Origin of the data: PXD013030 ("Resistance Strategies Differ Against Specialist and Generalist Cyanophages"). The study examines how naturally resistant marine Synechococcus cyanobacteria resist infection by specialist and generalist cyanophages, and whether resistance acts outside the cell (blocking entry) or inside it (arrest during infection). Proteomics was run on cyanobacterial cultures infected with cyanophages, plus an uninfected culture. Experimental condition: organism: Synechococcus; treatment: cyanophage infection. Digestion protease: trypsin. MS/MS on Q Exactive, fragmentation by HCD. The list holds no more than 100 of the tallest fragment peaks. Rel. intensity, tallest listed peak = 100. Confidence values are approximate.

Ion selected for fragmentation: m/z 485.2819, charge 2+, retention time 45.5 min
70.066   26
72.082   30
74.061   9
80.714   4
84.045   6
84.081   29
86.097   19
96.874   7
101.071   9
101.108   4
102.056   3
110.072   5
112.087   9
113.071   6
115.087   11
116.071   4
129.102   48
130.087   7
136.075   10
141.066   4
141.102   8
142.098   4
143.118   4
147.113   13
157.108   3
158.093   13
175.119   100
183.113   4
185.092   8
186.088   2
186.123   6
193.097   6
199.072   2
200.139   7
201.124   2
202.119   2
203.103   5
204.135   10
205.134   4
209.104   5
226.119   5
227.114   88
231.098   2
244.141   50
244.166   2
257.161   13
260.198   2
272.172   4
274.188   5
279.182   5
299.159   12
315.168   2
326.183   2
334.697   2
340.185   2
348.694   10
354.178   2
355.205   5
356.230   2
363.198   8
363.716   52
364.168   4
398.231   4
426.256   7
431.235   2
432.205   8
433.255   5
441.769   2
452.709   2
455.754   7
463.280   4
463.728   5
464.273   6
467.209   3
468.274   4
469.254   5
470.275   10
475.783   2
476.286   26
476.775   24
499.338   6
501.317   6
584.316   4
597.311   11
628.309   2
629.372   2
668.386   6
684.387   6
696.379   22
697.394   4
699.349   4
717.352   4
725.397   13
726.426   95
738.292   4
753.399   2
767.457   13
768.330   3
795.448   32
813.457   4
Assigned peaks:
- y1, 175.12
- y6, 726.43
- b2-NH3, 227.11
- y6++, 363.72
- b2, 244.14
- b7, 795.45
- Imm-V, 72.08
- Imm-P, 70.07
- precursor-NH3++, 476.78
- b6, 696.38
- y2-NH3, 257.16
- y1-NH3, 158.09
- a7, 767.46
- b5++, 299.16
- b5, 597.31
- b6++, 348.69
- Imm-R-NH3, 112.09
- Imm-Q, 101.07
- Imm-Q-NH3, 84.05
- y4, 501.32
- a6, 668.39
- PQ internal, 226.12
- y7-NH3++, 433.26
- y6-NH3++, 355.21
- b4, 469.25
- y2, 274.19
- b7++, 398.23
- y1-H2O, 157.11
- y5, 629.37
- y7++, 441.77
- y3-NH3, 356.23
- PQQ internal, 354.18
Proposed peptide: SRPQQVVR
Probability correct: 99%
Modified residues: none
Formula: C40H72N16O12
Calculated mass: 968.5516 Da
Precursor error: -2.4 ppm
Share of listed intensity explained: 60%
Bonds covered: 7 of 7
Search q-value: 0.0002
Residues whose order the peaks leave open: none